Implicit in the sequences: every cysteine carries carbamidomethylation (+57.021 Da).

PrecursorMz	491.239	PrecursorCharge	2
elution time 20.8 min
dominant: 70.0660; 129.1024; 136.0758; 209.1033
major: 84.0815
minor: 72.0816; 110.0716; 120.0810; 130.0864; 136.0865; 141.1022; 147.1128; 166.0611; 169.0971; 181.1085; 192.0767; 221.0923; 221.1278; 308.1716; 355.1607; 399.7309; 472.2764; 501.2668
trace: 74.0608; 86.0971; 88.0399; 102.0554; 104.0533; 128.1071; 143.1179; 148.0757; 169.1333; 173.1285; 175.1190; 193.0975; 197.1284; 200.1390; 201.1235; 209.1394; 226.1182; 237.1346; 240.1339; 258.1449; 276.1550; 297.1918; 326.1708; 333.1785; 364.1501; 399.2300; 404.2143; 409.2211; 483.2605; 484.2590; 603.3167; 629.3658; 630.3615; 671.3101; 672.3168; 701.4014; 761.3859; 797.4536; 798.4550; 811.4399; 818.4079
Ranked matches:
* YGSAMPVEK (secure, 98%)
Modifications: none; Bond coverage: 6 of 8; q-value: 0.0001; Protein match: Phosphatidylserine decarboxylase proenzyme (psd, Q1D614); Protein's organism: Myxococcus xanthus; Stretches of unproven order: S3-A4, P6-V7
Labelled peaks: 147.1128 y1, 276.1550 y2, 472.2764 y4, 603.3167 y5, 761.3859 y7, 818.4079 y8, 221.0923 b2, 129.1024 y1-H2O, 130.0864 y1-NH3, 258.1449 y2-H2O, 193.0975 a2, 326.1708 internal PVE, 70.0660 imm. P, 72.0816 imm. V, 84.0815 imm. K-NH3, 102.0554 imm. E, 104.0533 imm. M, 136.0758 imm. Y
Probable second peptide in the scan: AHVTFDPAKPAGEK/3 at m/z 489.92, with 209.1033 b2, 308.1716 b3, 333.1785 y3, 404.2143 y4, 409.2211 b4, 501.2668 y5, 629.3658 y6, 671.3101 b6, 797.4536 y8

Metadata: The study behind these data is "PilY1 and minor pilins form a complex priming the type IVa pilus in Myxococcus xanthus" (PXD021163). The sample was prepared from Myxococcus xanthus DK 1622. The proteins were cleaved with trypsin. Data acquired on Q Exactive.